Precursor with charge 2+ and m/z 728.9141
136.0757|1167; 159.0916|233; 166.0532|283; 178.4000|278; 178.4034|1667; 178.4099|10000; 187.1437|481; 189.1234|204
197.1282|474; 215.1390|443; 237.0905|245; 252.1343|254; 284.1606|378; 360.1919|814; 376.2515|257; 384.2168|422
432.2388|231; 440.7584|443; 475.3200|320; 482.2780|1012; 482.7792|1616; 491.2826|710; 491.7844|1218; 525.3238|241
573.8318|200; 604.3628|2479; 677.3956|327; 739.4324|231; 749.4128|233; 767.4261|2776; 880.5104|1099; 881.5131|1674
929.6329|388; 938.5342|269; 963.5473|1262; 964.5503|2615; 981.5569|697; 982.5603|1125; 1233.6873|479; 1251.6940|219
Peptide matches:
1. [+304.2071]-AVEYLTLSSVA	0.99
Precursor error: -0.6 ppm; Intensity explained: 29%; Cleavages seen: 7 of 10; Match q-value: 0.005; Protein match: AP-2 complex subunit alpha-1 (AP2A1, O95782); Position in protein: 580-590; Observed mass: 1455.814 Da; Cleavage: one end was not made by the enzyme; Order not fixed by the main ion series: L7-S9, V10-A11
What each peak is: immonium Y = 136.0757, y(2) = 189.1234, b(1) = 376.2515, b(2) = 475.3200, internal YLTL = 491.2826, b(3) = 604.3628, a(4) = 739.4324, b(4)-H2O = 749.4128, b(4) = 767.4261, b(5) = 880.5104, b(6)-H2O = 963.5473, b(6) = 981.5569

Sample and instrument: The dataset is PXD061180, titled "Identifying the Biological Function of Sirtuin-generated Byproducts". The sample under study is from Homo sapiens. Conditions of this sample: strain: HCT116; material: cell lysate; extract: soluble fraction after 48-58 °C heat gradient; multiplexed treatments: water control, O-acetyl-ADP-ribose, ADP-ribose, nicotinamide, NAD, AMP (1 mM each). The protein sample was treated with trypsin for digestion. MS/MS on Orbitrap Fusion Lumos, fragmentation by HCD.